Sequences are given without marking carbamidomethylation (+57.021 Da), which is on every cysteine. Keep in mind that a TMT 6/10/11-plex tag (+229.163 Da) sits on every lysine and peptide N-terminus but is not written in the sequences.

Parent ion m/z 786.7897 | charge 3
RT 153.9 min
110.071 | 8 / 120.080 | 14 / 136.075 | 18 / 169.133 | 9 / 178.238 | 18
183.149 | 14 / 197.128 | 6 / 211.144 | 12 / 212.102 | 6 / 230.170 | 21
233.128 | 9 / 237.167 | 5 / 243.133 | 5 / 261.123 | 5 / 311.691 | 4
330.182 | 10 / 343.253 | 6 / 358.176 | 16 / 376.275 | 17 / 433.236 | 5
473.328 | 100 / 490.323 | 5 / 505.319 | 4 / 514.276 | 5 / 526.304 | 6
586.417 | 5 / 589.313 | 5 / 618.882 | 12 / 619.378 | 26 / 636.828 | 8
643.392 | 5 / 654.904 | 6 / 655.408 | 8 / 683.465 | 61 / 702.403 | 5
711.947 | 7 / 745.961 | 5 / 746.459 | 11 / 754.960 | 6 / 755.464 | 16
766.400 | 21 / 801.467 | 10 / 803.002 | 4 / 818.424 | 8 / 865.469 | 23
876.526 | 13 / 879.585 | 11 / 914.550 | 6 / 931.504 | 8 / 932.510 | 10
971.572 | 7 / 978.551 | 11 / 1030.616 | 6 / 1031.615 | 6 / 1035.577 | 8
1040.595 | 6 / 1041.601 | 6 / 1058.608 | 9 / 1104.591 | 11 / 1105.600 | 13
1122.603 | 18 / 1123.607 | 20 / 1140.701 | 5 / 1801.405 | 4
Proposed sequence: LFEM[+15.9949]VLGSPPYPVPLPK
Reliability: 99%
Modifications: oxidation on M4; Theoretical neutral mass: 2357.3475 Da; Cleavages seen: 12 of 16; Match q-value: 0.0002; Protein match: MICOS complex subunit MIC60 (IMMT, A0ABI7VZU1); Taxon: Felis catus; Neutral mass: 2357.347 Da; Order not fixed by the main ion series: E3-M4, P9-Y11, P12-V13
Fragment matches: [(120.080, "immonium F"), (136.075, "immonium Y"), (169.133, "int(PV-CO)"), (183.149, "int(PL-CO)"), (197.128, "int(PV)"), (211.144, "int(PL)"), (230.170, "whole tag"), (233.128, "int(PY-CO)"), (237.167, "y2++"), (261.123, "int(PY)"), (343.253, "b1"), (358.176, "int(PPY)"), (376.275, "y1"), (473.328, "y2"), (490.323, "b2"), (586.417, "y3"), (618.882, "y9++"), (683.465, "y4"), (702.403, "b4-CH4SO"), (766.400, "b4"), (801.467, "b5-CH4SO"), (865.469, "b5"), (879.585, "y6"), (914.550, "b6-CH4SO"), (971.572, "b7-CH4SO"), (978.551, "b6"), (1035.577, "b7"), (1058.608, "b8-CH4SO"), (1104.591, "b8-H2O"), (1105.600, "b8-H2O isotope"), (1122.603, "b8"), (1123.607, "b8 isotope")]

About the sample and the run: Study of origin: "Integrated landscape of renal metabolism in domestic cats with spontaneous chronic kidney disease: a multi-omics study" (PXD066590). Species sampled: Felis catus. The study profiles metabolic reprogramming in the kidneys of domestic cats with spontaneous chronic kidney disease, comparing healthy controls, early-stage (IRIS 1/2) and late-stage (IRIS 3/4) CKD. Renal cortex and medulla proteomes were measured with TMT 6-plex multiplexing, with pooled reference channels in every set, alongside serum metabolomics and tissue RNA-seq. Sample conditions: material: kidney medulla. Protease: trypsin. Spectra were acquired on Orbitrap Fusion Lumos.